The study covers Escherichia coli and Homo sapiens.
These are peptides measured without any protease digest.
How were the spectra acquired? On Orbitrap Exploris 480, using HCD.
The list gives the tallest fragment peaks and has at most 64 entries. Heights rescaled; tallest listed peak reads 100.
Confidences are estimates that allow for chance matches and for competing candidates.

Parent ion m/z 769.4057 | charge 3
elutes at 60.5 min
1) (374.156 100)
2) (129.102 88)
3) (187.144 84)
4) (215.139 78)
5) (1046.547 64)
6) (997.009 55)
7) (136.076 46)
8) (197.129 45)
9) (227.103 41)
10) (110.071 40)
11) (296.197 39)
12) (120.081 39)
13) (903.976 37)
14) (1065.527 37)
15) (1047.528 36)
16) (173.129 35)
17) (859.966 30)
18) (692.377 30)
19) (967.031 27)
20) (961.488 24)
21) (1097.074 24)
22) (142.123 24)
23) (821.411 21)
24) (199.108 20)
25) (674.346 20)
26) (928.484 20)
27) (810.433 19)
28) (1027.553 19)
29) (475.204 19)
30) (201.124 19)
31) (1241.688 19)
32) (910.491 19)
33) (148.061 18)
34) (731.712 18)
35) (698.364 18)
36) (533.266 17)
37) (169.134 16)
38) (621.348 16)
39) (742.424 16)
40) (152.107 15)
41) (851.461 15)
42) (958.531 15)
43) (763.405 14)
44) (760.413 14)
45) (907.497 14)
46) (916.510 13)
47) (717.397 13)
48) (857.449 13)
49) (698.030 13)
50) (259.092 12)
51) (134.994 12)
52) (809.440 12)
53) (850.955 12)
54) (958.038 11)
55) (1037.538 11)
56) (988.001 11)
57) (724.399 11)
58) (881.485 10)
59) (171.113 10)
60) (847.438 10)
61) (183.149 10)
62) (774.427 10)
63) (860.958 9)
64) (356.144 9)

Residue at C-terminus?
Glutamate (E).

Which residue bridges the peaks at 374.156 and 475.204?
The two peaks differ by 101.048; this matches threonine (T), residue mass 101.048.

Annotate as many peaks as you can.
148.061 y1 +E, 374.156 y3 +PE, 475.204 y4 +T, 821.411 y7 +FKA, 1065.527 y9 +PF, 533.266 y9++, 847.438 y14++, 903.976 y15++ +I, 961.488 y16++ +D, 997.009 y17++ +A, 1046.547 y18++ +V, 698.030 y18+++, 1097.074 y19++ +T, 731.712 y19+++, 215.139 b2 +LT, 1241.688 b11, 621.348 b11++, 916.510 b16++, 967.031 b17++ +T, 259.092 y2-H2O, 356.144 y3-H2O, 988.001 y17-H2O++, 1037.538 y18-H2O++, 197.129 b2-H2O, 296.197 b3-H2O, 907.497 b16-H2O++, 187.144 a2, 763.405 parent-H2O+++, 171.113 internal VA, 173.129 internal TV-CO, 199.108 internal TP, 201.124 internal TV, 227.103 internal EP, 692.377 internal PFFKAT, 120.081 immonium F, 698.364 y18+++ isotope

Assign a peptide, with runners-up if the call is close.
LTVADIRKQSEPFFKATPEE (0.99)